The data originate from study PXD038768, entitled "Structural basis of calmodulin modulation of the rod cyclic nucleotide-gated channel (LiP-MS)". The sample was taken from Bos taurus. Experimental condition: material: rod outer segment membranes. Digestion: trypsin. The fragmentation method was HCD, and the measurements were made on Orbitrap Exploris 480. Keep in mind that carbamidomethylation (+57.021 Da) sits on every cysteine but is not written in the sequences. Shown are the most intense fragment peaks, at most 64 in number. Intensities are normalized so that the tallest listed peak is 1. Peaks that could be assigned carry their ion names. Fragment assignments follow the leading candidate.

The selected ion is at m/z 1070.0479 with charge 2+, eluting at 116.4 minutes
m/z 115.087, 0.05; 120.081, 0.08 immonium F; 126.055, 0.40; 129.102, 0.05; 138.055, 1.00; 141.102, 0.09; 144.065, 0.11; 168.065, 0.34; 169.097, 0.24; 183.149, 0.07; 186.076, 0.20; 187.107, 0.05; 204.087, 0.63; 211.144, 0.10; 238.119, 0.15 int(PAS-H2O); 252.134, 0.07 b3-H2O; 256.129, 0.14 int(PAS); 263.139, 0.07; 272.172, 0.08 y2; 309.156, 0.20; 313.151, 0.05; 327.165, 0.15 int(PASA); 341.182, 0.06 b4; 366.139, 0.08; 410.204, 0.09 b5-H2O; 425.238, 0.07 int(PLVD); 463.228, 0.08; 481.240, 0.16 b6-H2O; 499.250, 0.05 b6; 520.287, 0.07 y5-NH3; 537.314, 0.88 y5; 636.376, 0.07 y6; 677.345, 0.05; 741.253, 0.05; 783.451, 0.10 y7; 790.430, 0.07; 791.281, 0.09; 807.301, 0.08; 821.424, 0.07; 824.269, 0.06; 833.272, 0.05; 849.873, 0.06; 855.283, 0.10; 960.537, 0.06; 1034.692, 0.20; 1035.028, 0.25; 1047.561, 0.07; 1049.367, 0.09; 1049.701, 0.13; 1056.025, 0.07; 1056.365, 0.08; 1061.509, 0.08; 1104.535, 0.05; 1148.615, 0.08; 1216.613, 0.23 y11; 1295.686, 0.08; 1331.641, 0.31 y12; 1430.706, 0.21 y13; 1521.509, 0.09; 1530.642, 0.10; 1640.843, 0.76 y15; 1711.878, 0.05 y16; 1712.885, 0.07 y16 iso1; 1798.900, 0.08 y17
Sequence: ATPASAPLVDFGNDFVPPAPR, secure
Precursor error: +0.7 ppm
Matched intensity: 40%
Backbone bonds with an ion: 10 of 20
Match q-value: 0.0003
Protein: Reticulon (RTN4, F1N405)
Taxon: Bos taurus
Observed mass: 2138.081 Da
Peptide ends: one end was not made by the enzyme
Order not fixed by the main ion series: A1-A4, P7-L8, F11-D14, P17-A19, P20-R21